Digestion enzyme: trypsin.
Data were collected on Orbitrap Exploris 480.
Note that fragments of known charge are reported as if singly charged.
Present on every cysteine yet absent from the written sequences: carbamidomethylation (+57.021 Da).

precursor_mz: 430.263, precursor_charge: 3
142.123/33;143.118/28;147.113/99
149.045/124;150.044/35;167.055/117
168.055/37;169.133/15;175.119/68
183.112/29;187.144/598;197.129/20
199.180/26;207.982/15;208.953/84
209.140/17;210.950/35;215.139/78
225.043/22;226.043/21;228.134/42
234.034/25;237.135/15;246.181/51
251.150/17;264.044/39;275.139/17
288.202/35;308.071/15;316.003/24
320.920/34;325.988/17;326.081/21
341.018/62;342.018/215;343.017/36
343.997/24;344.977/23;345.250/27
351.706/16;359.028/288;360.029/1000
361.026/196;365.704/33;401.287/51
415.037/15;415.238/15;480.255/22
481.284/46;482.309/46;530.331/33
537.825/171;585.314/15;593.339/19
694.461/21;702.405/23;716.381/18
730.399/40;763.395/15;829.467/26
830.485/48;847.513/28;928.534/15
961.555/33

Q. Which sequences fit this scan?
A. TILNH[+15.9949]VLHVVK
Estimated confidence: 90%

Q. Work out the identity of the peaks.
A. [(147.113, "y1"), (187.144, "a2"), (197.129, "b2-H2O"), (215.139, "b2"), (246.181, "y2"), (345.250, "y3"), (480.255, "internal-LNH[+15.9949]V"), (481.284, "y8^2"), (482.309, "y4"), (537.825, "y9^2"), (694.461, "y6"), (830.485, "y7-NH3"), (847.513, "y7"), (961.555, "y8")]